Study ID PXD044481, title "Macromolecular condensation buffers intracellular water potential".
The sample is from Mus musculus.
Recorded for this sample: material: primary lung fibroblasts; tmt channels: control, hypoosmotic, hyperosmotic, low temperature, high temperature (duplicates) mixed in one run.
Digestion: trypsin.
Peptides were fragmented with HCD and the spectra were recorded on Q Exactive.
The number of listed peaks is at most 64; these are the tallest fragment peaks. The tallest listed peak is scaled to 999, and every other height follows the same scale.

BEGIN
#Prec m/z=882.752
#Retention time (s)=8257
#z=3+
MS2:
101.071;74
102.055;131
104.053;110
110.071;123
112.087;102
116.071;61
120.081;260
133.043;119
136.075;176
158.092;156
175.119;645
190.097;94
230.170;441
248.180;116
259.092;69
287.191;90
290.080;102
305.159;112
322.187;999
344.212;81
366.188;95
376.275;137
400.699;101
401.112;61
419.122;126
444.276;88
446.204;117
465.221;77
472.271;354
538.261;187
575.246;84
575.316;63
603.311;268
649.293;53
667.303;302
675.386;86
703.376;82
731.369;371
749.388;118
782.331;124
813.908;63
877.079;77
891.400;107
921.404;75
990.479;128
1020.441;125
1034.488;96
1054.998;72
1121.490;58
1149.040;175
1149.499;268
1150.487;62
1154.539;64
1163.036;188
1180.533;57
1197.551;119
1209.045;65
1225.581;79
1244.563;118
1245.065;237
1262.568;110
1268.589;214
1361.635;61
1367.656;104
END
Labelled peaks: y1 +R at 175.119; y2 +F at 322.187; y4 +SE at 538.261; y5 +E at 667.303; y6 +D at 782.331; y12++ at 749.388; y13++ +E at 813.908; y19++ at 1180.533; b1 +[+229.1629]-G at 287.191; b2 +G at 344.212; b3 +Q at 472.271; b4 +M at 603.311; b5 +Q at 731.369; b6 +C[+57.0215] at 891.400; b7 +E at 1020.441; b9 +EL at 1262.568; b10 +V at 1361.635; b15++ at 990.479; b16++ +E at 1054.998; b18++ +SE at 1163.036; y1-NH3 at 158.092; y2-NH3 at 305.159; y5-H2O at 649.293; y7-NH3 at 921.404; y8-NH3 at 1034.488; y9-NH3 at 1197.551; y10-NH3 at 1268.589; y11-NH3 at 1367.656; b9-H2O at 1244.563; a3 at 444.276; a4 at 575.316; a5 at 703.376; parent-NH3+++ at 877.079; int(EE) at 259.092; int(C[+57.0215]E) at 290.080; int(C[+57.0215]EE-H2O) at 401.112; int(C[+57.0215]EE) at 419.122; Q immonium at 101.071; E immonium at 102.055; M immonium at 104.053; R-NH3 immonium at 112.087; F immonium at 120.081; C(cam) immonium at 133.043; Y immonium at 136.075; whole tag at 230.170
Proposed peptide: [+229.1629]-GGQMQC[+57.0215]EELVAYLRDESEFR [very strong, 99%]
Formula: C109[13C]4H177N30[15N]O38S2
Calculated monoisotopic mass: 2645.2417 Da
Bonds covered: 15 of 19
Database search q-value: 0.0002
Species: Mus musculus
Residues the ladder does not order: A11-R14, S17-E18